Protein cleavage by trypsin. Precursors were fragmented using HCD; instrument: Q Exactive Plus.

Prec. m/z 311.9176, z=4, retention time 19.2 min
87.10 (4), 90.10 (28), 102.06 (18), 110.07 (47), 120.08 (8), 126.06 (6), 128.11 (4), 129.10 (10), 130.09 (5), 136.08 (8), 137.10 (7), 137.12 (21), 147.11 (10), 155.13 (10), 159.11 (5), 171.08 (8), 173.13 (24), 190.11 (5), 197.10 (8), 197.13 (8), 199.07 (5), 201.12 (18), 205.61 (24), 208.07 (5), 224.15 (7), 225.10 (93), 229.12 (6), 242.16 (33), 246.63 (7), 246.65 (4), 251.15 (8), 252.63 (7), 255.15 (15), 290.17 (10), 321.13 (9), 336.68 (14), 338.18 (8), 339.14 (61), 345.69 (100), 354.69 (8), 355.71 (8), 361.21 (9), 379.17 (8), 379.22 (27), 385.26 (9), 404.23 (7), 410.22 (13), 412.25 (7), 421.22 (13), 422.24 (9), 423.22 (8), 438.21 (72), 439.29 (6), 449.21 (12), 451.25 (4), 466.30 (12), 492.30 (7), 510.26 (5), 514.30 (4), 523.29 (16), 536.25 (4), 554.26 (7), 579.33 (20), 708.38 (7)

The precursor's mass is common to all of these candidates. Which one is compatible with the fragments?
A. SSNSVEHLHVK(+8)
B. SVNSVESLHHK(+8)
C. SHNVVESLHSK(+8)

C, which is SHNVVESLHSK(+8).

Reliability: high
Fragment annotation:
345.69: y6-H2O++
225.10: b2
438.21: b4
339.14: b3
110.07: imm(H)
242.16: y2
379.22: y3
173.13: SL-CO internal
137.12: y1-H2O
579.33: y5
201.12: SL internal
102.06: imm(E)
410.22: a4
290.17: y5++
155.13: y1
361.21: y3-H2O
321.13: b3-H2O
251.15: LH internal
354.69: y6++
338.18: SLH internal
708.38: y6
404.23: y7++
492.30: y4
224.15: y2-H2O
229.12: VE internal
190.11: y3++
246.65: y4++